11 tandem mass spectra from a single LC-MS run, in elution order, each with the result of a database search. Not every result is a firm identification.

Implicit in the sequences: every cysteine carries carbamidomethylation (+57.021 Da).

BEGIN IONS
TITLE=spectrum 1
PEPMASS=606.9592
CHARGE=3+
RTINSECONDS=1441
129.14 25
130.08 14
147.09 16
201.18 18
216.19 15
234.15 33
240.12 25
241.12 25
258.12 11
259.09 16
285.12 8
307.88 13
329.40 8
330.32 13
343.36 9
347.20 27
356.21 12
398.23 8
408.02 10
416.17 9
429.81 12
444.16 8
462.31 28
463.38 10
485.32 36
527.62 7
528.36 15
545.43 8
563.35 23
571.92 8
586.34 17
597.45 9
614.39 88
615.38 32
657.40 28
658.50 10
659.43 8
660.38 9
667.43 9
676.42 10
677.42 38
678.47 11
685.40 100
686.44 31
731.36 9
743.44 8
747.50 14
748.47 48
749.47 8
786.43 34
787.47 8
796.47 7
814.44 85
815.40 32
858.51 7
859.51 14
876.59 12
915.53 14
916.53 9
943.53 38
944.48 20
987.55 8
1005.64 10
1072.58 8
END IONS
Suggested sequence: RQAEEAEEQANTN(+0.98)LSK
Assignment confidence: very high
PTMs: deamidation on N13; Share of listed intensity explained: 79%; Observed mass: 1817.856 Da
Assignments:
- a1 or y1-H2O, 129.14
- y1, 147.09
- y2-H2O, 216.19
- y2, 234.15
- b2, 285.12
- b5^2, 307.88
- y3-H2O, 329.40
- y3-NH3, 330.32
- b6^2, 343.36
- y3, 347.20
- b3, 356.21
- b7^2, 408.02
- y8-H2O^2, 429.81
- y4, 462.31
- y4 13C, 463.38
- b4, 485.32
- y5, 563.35
- b10^2, 571.92
- a5, 586.34
- b5, 614.39
- b5 13C, 615.38
- a6, 657.40
- y6-NH3, 660.38
- b6-H2O, 667.43
- y6, 677.42
- y6 13C, 678.47
- b6, 685.40
- b6 13C, 686.44
- y7, 748.47
- y7 13C, 749.47
- a7, 786.43
- b7-H2O, 796.47
- b7, 814.44
- b7 13C, 815.40
- y8-H2O, 858.51
- y8-NH3, 859.51
- y8, 876.59
- b8, 943.53
- b8 13C, 944.48
- y9-H2O, 987.55
- y9, 1005.64

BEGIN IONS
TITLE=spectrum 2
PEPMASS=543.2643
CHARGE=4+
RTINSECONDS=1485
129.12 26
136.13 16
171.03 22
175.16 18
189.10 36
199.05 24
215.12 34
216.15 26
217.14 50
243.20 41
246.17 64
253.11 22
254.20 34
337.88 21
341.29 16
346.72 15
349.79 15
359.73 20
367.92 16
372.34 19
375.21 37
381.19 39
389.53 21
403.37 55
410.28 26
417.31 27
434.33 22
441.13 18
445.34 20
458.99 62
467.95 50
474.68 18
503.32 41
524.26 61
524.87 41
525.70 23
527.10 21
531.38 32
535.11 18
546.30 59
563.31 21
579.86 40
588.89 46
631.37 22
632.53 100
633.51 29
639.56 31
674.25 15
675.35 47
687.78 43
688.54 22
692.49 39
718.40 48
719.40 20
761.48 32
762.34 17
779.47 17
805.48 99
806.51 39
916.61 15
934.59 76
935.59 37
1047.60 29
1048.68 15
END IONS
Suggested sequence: QK(+14.02)YEESQSELESSQKEAR
Assignment confidence: high
PTMs: methylation on K2; Share of listed intensity explained: 59%; Observed mass: 2169.028 Da
Assignments:
- Y immonium, 136.13
- y1, 175.16
- a2, 243.20
- y2, 246.17
- b2-H2O, 253.11
- b2-NH3, 254.20
- b5^2, 346.72
- y6^2, 359.73
- y3, 375.21
- y7^2, 403.37
- b3-NH3, 417.31
- b3, 434.33
- y8^2, 467.95
- y4, 503.32
- y9^2, 524.26
- b4-NH3, 546.30
- b4, 563.31
- y15^3 or y10-H2O^2, 579.86
- y10^2, 588.89
- y5, 631.37
- y11^2, 632.53
- b5-H2O or b11-H2O^2, 674.25
- b5, 692.49
- y6, 718.40
- y6 13C, 719.40
- b6, 779.47
- y7, 805.48
- y7 13C, 806.51
- y8, 934.59
- y8 13C, 935.59
- y9, 1047.60
- y9 13C, 1048.68

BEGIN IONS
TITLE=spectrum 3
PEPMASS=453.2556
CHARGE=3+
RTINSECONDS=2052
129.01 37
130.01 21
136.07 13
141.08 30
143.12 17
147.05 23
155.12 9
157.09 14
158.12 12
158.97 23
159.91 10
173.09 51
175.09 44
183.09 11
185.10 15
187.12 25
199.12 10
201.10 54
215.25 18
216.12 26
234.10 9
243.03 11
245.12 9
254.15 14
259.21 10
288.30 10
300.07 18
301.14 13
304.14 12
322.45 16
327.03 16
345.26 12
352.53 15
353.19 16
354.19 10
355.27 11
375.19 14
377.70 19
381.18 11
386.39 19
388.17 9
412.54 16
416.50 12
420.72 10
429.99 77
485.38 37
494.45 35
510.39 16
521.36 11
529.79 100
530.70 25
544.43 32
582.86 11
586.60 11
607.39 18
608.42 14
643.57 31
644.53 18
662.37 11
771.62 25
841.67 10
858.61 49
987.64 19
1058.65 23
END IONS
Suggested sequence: ADIAESQVNK(+14.02)LR
Assignment confidence: moderate
Observed mass: 1356.745 Da
Assignments:
- y1, 175.09
- b2, 187.12
- y2, 288.30
- y5^2, 322.45
- y6^2, 386.39
- y7^2, 429.99
- y8-H2O^2, 485.38
- y8^2, 494.45
- y9^2, 529.79
- y4, 544.43
- y10^2, 586.60
- y5, 643.57
- y6, 771.62
- y7, 858.61
- y8, 987.64
- y9, 1058.65

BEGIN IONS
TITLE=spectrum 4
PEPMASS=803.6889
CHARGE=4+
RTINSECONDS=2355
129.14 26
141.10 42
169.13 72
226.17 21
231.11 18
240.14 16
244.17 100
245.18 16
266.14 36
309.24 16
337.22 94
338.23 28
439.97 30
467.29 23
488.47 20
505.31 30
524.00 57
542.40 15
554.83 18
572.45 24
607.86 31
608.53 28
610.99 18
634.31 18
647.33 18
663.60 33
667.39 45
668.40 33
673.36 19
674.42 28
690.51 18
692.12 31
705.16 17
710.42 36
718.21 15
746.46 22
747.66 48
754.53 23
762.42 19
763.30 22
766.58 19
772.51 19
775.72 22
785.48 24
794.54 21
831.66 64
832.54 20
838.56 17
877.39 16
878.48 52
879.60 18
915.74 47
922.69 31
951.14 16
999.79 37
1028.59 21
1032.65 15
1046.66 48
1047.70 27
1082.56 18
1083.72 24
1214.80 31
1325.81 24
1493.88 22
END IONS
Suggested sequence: KEAAK(+14.02)PAPAPAPAPAPAPAPAPEAPKEPAFDPK
Assignment confidence: moderate
Observed mass: 3210.726 Da
Assignments:
- y1-H2O, 129.14
- y2-H2O, 226.17
- b2-H2O, 240.14
- y2, 244.17
- b9^2, 439.97
- b10^2, 488.47
- b11^2, 524.00
- b5, 542.40
- y16^3, 554.83
- b13^2, 607.86
- y18^3, 610.99
- y12^2, 663.60
- y6, 674.42
- b15^2, 692.12
- b23^3, 705.16
- b7, 710.42
- y23^3, 746.46
- y14^2, 747.66
- y7-H2O, 785.48
- y16^2, 831.66
- b9, 878.48
- b9 13C, 879.60
- y18^2, 915.74
- y19^2, 951.14
- y20^2, 999.79
- y9, 1028.59
- b11, 1046.66
- b11 13C, 1047.70
- y10-NH3, 1082.56
- y22^2 or b24-H2O^2, 1083.72
- b13, 1214.80
- y12, 1325.81
- y14, 1493.88

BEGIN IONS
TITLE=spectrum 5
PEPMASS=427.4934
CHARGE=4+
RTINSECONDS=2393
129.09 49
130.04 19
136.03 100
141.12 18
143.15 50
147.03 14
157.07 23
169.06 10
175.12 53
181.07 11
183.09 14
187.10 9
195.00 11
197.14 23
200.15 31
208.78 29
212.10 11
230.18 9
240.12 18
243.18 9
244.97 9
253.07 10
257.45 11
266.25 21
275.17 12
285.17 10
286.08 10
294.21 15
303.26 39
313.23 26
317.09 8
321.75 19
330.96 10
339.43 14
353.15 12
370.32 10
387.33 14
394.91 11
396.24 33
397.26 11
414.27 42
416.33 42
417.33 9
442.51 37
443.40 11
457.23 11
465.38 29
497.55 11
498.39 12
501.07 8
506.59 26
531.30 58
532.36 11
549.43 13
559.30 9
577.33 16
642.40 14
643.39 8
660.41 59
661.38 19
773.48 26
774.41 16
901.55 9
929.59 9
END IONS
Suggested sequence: GK(+14.02)LTYTQQLEDLKR
Assignment confidence: high
PTMs: methylation on K2; Share of listed intensity explained: 54%; Protein match: Myosin-7 (MYH7, P12883); Observed mass: 1705.944 Da
Assignments:
- Y immonium, 136.03
- y1-H2O or b3^2, 157.07
- y1, 175.12
- b2-NH3, 183.09
- b2, 200.15
- y3^2, 208.78
- y4^2, 266.25
- y2-H2O or a3, 285.17
- y2, 303.26
- b3, 313.23
- y6^2, 387.33
- b7-H2O^2, 394.91
- b4-H2O, 396.24
- b4, 414.27
- y3, 416.33
- y3 13C, 417.33
- y4, 531.30
- y4 13C, 532.36
- b5-H2O, 559.30
- b5, 577.33
- y5-H2O, 642.40
- y5, 660.41
- y6, 773.48
- y6 13C, 774.41
- y7, 901.55

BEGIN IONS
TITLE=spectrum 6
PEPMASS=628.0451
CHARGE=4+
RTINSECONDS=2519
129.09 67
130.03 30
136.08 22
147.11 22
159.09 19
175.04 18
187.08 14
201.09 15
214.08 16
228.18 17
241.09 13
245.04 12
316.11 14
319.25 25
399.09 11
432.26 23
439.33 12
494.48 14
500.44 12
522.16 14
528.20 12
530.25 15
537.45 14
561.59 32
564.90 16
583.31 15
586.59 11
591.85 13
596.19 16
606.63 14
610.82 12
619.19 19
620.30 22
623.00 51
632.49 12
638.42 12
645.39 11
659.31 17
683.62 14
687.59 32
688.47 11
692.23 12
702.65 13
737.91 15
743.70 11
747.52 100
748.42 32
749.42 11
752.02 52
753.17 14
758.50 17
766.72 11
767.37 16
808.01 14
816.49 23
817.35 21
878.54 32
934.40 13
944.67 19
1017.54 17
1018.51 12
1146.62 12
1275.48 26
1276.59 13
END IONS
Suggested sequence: VKEMNERLEDEEEMN(+0.98)AELTAK
Assignment confidence: very high
PTMs: deamidation on N15; Share of listed intensity explained: 43%; Observed mass: 2508.151 Da
Assignments:
- y1-H2O, 129.09
- y1, 147.11
- y2-NH3, 201.09
- b2, 228.18
- y3, 319.25
- y4, 432.26
- y5, 561.59
- b10^2, 623.00
- y6, 632.49
- b11^2, 687.59
- y7, 747.52
- y7 13C, 748.42
- b12^2, 752.02
- b13^2, 816.49
- y8, 878.54
- b19^2, 1146.62

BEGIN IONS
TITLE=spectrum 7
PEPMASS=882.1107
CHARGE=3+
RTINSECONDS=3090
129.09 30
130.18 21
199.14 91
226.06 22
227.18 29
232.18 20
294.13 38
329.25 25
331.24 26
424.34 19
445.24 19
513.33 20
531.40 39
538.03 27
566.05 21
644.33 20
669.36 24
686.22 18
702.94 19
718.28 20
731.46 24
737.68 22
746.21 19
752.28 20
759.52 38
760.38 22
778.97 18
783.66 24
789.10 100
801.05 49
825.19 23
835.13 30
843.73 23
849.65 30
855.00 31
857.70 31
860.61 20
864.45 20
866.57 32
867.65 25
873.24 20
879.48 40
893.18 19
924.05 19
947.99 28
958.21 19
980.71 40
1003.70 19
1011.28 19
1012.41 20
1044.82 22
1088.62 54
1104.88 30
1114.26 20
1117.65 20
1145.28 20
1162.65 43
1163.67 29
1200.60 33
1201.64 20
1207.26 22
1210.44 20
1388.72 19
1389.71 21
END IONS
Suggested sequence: LLQNSEN(+0.98)ITIENTEHYTHLVM(+15.99)K
Assignment confidence: very low
Lower-ranked matches: LLQNSENITIENTEHYTHLVM(+15.99)K with an M+1 precursor (very low); LLQNSENITIEN(+0.98)TEHYTHLVM(+15.99)K (very low)
Observed mass: 2643.310 Da
Assignments (first sequence):
- y1-H2O, 129.09
- a2, 199.14
- b2, 227.18
- y2, 294.13
- y12^2, 759.52
- b14^2, 801.05
- b15-H2O^2, 860.61
- y14^2, 866.57
- y16^2, 980.71
- y17^2 or y8, 1044.82
- y18^2, 1088.62
- b19-H2O^2, 1117.65
- y11, 1388.72

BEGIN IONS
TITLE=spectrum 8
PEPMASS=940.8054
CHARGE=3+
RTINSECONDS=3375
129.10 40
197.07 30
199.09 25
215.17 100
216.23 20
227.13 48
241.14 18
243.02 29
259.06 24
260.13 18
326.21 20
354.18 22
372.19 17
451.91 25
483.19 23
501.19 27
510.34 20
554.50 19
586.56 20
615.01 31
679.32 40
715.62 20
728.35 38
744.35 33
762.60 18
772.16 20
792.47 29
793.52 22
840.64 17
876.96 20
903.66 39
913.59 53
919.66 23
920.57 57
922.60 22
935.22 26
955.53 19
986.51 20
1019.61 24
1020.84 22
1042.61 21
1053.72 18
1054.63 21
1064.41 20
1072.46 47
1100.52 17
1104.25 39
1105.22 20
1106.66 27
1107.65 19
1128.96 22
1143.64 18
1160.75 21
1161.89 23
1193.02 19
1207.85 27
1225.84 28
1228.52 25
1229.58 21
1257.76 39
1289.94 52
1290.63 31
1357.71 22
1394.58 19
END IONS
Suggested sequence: ELEEISERLEEAGGATSVQIEM(+15.99)NK(+14.02)K
Assignment confidence: moderate
Lower-ranked matches: ELEEISERLEEAGGATSVQIE(+14.02)M(+15.99)NKK (very low)
Too few site-determining ions to place the modification firmly.
Observed mass: 2819.394 Da
Assignments (first sequence):
- y1-H2O, 129.10
- a2, 215.17
- b2, 243.02
- b3-H2O, 354.18
- b3, 372.19
- b4, 501.19
- y8^2, 510.34
- b10^2, 615.01
- y5, 679.32
- b14^2, 772.16
- y6, 792.47
- y7, 920.57
- parent-H2O^3, 935.22
- b8, 986.51
- y8, 1019.61
- y20^2, 1104.25
- y9, 1106.66
- y9 13C, 1107.65
- y21^2, 1160.75
- y10, 1207.85
- b10, 1228.52
- b10 13C, 1229.58
- b23-H2O^2, 1257.76
- y23^2, 1289.94
- b11, 1357.71

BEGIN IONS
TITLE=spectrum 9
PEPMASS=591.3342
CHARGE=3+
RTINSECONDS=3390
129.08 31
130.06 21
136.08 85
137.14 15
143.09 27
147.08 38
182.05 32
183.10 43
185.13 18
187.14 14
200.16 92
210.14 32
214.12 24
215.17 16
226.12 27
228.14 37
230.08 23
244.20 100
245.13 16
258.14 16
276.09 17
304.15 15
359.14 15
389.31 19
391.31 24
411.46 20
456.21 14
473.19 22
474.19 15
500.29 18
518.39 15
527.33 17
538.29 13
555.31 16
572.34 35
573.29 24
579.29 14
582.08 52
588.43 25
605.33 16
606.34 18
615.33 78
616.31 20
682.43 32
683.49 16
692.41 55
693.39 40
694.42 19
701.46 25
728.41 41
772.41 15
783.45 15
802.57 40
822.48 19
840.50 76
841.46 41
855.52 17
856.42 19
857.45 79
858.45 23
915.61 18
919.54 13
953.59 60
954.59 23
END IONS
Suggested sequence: RDIDDLELTLAK(+14.02)VEK
Assignment confidence: moderate
Lower-ranked matches: RDIDDLELTLAKVE(+14.02)K (very low)
Too few site-determining ions to place the modification firmly.
Protein match: Myosin-7 (MYH7, P12883); Observed mass: 1770.981 Da
Assignments (first sequence):
- a1 or y1-H2O, 129.08
- y1, 147.08
- a2, 244.20
- y2-H2O, 258.14
- y2, 276.09
- b4, 500.29
- b9-H2O^2, 527.33
- y10^2, 579.29
- y5, 588.43
- b5, 615.33
- b5 13C, 616.31
- y6, 701.46
- b6, 728.41
- y7, 802.57
- b7, 857.45
- b7 13C, 858.45
- y8, 915.61

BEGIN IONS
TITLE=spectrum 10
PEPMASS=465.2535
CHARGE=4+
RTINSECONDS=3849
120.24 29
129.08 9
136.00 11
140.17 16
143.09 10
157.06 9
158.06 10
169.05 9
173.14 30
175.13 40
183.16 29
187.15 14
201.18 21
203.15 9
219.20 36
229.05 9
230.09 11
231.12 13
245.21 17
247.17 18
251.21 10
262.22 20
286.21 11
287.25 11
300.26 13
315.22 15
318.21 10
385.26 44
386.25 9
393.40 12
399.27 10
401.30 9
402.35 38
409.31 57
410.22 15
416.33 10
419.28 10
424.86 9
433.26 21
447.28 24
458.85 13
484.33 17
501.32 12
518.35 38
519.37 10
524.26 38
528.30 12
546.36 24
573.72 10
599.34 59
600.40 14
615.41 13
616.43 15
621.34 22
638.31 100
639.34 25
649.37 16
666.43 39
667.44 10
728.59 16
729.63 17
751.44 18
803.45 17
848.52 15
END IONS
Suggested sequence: RLDVDITELHSW(+3.99)ITR
Assignment confidence: moderate
Observed mass: 1856.985 Da
Assignments:
- y1, 175.13
- b3, 385.26
- b3 13C, 386.25
- y6^2, 402.35
- y7^2, 458.85
- b4, 484.33
- b5, 599.34
- b5 13C, 600.40
- y5-NH3, 649.37
- y5, 666.43
- y5 13C, 667.44
- y6, 803.45

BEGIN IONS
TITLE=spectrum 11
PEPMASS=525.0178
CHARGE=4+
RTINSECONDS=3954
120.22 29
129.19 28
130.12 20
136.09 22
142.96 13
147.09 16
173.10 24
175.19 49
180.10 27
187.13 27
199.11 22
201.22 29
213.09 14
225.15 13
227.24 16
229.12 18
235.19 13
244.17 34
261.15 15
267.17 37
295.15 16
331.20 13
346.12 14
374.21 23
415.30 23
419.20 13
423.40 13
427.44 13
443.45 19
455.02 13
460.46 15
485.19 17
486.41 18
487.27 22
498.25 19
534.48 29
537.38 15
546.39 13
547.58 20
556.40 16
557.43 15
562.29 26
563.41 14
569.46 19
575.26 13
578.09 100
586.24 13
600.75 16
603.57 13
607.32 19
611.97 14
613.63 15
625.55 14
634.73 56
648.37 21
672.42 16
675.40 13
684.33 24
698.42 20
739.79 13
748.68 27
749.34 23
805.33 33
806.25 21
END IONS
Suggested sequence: EYVVKEGDHPGGLLDQPSR with an M+1 precursor
Assignment confidence: low
Observed mass: 2096.042 Da (M+1 peak)
Assignments:
- Y immonium, 136.09
- y1, 175.19
- y4^2 or y2-H2O, 244.17
- b3-H2O, 374.21
- y4, 487.27
- b10^2, 578.09
- b12^2, 634.73
- b7 or b15^2, 805.33

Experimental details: Derived from Homo sapiens. The study proposes an S-Trap-based microproteomics workflow on laser-capture microdissected Congo-red-positive areas of endomyocardial biopsies, with an intensity-based scoring algorithm for amyloid typing. Mass spectrometry typing was compared with immunohistochemistry and clinical data in patients with cardiac amyloidosis and inconclusive immunohistochemistry or atypical phenotype. The sample: material: endomyocardial biopsy, amyloid-rich microdissected area; clinical group: cardiac amyloidosis; extract: S-Trap tryptic digest. The peptides come from proteins digested with trypsin. MS instrument: Orbitrap Fusion | fragmentation: HCD. Expect fragment mass errors of up to 0.5 m/z.